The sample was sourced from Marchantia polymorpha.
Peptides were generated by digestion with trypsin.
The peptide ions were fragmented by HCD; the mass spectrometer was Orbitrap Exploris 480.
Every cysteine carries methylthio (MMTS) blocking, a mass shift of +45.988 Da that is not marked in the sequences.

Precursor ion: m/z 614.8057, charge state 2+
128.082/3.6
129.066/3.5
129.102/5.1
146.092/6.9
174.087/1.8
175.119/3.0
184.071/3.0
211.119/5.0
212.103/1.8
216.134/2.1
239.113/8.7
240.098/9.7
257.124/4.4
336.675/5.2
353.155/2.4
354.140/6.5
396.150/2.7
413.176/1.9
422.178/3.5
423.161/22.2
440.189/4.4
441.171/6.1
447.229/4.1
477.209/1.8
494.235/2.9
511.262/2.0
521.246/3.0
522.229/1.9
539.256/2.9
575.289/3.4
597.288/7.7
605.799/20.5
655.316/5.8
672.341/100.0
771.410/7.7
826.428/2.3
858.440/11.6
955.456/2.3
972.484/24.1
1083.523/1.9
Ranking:
#1 QQNSVPQANSR [very high, 99%]
Elemental formula: C48H81N19O19
Precursor error: +1.0 ppm
Explained intensity: 73%
Bond coverage: 7 of 10
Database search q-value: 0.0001
Observed mass: 1227.597 Da
Order not fixed by the main ion series: A8-S10
Peaks accounted for:
mz,ion
672.34,y(6)
972.48,y(9)
605.80,p-H2O^2
858.44,y(8)
240.10,b(2)-NH3
239.11,b(2)-H2O
771.41,y(7)
354.14,b(3)-NH3
441.17,b(4)-NH3
655.32,y(6)-NH3
336.68,y(6)^2
440.19,b(4)-H2O
257.12,b(2)
447.23,y(4)
575.29,y(5)
175.12,y(1)
539.26,b(5)-H2O
353.16,b(3)-H2O
955.46,y(9)-NH3
1083.52,y(10)-NH3